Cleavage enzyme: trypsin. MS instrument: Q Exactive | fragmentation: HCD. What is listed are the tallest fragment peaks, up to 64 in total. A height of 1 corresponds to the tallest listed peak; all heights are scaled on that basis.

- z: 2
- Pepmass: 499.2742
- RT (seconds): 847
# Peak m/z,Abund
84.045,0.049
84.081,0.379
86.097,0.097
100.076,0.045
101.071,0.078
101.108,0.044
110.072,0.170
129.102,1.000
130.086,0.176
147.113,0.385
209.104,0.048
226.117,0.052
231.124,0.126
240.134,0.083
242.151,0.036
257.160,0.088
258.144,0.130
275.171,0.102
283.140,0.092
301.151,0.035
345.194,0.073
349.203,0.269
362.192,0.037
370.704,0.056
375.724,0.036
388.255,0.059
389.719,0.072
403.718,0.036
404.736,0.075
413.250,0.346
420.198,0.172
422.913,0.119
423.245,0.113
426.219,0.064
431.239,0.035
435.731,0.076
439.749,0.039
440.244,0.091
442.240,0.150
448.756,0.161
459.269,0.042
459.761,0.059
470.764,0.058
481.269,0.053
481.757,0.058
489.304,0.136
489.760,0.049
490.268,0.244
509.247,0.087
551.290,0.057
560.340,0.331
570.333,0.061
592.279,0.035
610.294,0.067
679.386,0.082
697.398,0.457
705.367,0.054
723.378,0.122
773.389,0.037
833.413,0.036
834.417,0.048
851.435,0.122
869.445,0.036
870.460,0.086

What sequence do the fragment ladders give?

The precursor ion at m/z 499.2742 carries charge 2+, so its neutral mass is 996.534 Da.

y series, read from the C-terminus, beginning at water plus a proton (19.018):
y1 147.113: +128.095 = K
y2 275.171: +128.058 = Q
y3 388.255: +113.084 = L/I
y4 489.304: +101.049 = T
y5 560.340: +71.036 = A
y6 697.398: +137.058 = H
What remains between the final y ion and the whole peptide (MH+)? 300.14 = an unread stretch

Here is the b series, read from the N-terminus and starting from a proton (1.007):
b 301.151: +300.144 = an unread stretch
b 509.247: +208.096 = possibly A + H
b 610.294: +101.047 = T
b 723.378: +113.084 = L/I
b 851.435: +128.057 = Q
The whole peptide (MH+ - H2O) lies 128.10 above the last b ion, matching K

Together the steps give (300.144 Da)HATLQK, with each open stretch written as its mass. Leu and Ile weigh the same, so both are written L.

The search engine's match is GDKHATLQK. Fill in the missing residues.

The gap of 300.144 is GDK, calculated 300.143.
The whole peptide comes to 996.535 Da, against 996.534 measured.

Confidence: 0.99
Peak labels: 84.045 -> imm. Q-NH3, 84.081 -> imm. K-NH3, 86.097 -> imm. L/I, 101.071 -> imm. Q, 101.108 -> imm. K, 110.072 -> imm. H, 129.102 -> y1-H2O, 130.086 -> y1-NH3, 147.113 -> y1, 209.104 -> internal HA, 242.151 -> internal LQ, 257.160 -> y2-H2O, 258.144 -> y2-NH3, 275.171 -> y2, 283.140 -> b3-H2O, 301.151 -> b3, 349.203 -> y6(2+), 362.192 -> b7(2+), 388.255 -> y3, 404.736 -> y7-NH3(2+), 413.250 -> y7(2+), 420.198 -> b4-H2O, 426.219 -> b8(2+), 470.764 -> y8(2+), 489.304 -> y4, 490.268 -> p-H2O(2+), 509.247 -> b5, 560.340 -> y5, 592.279 -> b6-H2O, 610.294 -> b6, 679.386 -> y6-H2O, 697.398 -> y6, 705.367 -> b7-H2O, 723.378 -> b7, 834.417 -> b8-NH3, 851.435 -> b8